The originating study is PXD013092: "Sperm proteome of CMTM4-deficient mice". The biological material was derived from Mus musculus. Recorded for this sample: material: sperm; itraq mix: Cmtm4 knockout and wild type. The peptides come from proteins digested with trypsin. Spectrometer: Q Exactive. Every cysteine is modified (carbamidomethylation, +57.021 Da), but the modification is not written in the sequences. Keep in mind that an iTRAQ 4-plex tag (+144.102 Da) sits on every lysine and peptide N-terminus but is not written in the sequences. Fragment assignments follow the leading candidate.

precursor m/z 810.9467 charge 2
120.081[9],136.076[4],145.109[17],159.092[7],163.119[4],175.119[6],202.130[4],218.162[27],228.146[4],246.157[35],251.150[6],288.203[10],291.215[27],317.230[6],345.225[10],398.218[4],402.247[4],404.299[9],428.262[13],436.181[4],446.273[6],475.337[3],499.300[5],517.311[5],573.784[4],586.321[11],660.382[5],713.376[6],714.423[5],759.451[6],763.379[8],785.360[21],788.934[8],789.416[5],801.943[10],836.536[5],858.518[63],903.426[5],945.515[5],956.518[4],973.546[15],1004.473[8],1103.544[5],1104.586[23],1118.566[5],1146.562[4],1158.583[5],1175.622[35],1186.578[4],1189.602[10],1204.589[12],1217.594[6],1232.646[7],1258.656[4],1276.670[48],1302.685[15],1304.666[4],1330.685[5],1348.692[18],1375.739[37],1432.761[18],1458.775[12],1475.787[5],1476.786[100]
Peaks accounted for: none made
Top hit: no peptide assigned
Neutral mass: 1619.879 Da